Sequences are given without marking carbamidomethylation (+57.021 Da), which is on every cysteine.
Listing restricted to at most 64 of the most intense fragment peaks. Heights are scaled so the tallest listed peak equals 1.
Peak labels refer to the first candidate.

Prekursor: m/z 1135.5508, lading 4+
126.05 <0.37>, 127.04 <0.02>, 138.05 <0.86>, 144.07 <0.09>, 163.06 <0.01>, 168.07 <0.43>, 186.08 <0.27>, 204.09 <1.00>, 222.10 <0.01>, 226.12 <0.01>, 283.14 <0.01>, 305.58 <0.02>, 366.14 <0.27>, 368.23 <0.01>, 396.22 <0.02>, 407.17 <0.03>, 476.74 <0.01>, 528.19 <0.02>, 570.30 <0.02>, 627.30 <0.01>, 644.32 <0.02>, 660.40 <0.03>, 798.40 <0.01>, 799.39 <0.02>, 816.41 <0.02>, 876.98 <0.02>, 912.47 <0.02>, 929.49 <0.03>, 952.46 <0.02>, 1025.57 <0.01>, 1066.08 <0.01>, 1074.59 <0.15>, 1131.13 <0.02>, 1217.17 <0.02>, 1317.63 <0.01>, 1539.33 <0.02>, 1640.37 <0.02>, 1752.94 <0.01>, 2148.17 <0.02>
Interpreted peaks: none
Rank 1: none found

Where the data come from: organism=Mus musculus. The sample: treatment: pulsed SILAC heavy lysine diet. Proteolysis was carried out with trypsin. Ions fragmented via HCD.